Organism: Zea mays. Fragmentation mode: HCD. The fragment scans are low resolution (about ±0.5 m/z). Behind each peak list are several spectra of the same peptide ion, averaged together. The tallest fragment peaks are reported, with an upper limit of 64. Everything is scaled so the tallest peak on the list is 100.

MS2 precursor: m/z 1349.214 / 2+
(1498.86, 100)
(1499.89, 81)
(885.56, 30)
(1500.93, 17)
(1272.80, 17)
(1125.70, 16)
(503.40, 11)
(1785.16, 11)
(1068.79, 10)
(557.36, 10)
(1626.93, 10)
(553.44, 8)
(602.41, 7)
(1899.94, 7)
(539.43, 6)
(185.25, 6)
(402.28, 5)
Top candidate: GLIVSSLENGTKPEFGLAPQGVEQAR
Match probability: 0.90
PTMs: none | Chemical formula: C118H193N33O39 | Calculated monoisotopic mass: 2696.4133 Da | Bond coverage: 9 of 25 | Stretches of unproven order: G1-S6, L7-N9, G10-T11, P13-E14, L17-G21, E23-R26
Interpreted peaks: {"y4": 503.40, "y5": 602.41, "y10": 1068.79, "y11": 1125.70, "y12": 1272.80, "y14": 1498.86, "y15": 1626.93, "y17": 1785.16, "b6": 557.36, "b6-H2O": 539.43, "a9": 885.56, "y14 13C": 1499.89}